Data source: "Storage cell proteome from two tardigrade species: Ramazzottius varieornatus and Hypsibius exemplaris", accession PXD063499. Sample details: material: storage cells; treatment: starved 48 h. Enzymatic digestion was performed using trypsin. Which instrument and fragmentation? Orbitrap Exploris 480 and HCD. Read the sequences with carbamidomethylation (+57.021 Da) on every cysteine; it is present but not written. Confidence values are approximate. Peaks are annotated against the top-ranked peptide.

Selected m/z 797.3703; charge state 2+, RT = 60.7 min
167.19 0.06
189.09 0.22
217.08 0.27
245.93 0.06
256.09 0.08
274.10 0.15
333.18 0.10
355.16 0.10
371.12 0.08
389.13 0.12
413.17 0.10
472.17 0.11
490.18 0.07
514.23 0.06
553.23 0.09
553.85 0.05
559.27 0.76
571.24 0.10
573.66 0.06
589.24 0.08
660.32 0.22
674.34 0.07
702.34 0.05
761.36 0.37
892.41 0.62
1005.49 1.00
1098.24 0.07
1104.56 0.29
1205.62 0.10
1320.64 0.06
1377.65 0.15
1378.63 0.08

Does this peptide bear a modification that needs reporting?
Modifications to report: none.

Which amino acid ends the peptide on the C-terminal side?
Lysine [K].

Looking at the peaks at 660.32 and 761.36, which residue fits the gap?
Gap 101.04: threonine (T), residue mass 101.05.

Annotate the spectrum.
333.18,y3
559.27,y5
660.32,y6
761.36,y7
892.41,y8
1005.49,y9
1104.56,y10
1205.62,y11
1320.64,y12
1377.65,y13
217.08,b2
274.10,b3
389.13,b4
490.18,b5
589.24,b6
702.34,b7
256.09,b3-18
371.12,b4-18
472.17,b5-18
571.24,b6-18
189.09,a2
674.34,a7
413.17,internal-PEAD

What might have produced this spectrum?
SEGDTVLMTTPEADK
Reliability: very high
Could also be: none

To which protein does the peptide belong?
Vitellogenin (RvY_01073-1, A0A1D1UL42, Ramazzottius varieornatus), residues 390 to 404.

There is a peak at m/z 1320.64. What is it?
m/z 1320.64 is labelled y12, which refers to the last 12 residues (DTVLMTTPEADK), charge 1+.

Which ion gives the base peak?
Identity of m/z 1005.49: y9 - the last 9 residues (LMTTPEADK), charge 1+.

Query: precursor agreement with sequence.
The mass error is +1.3 ppm, as the calculated m/z is 797.3693.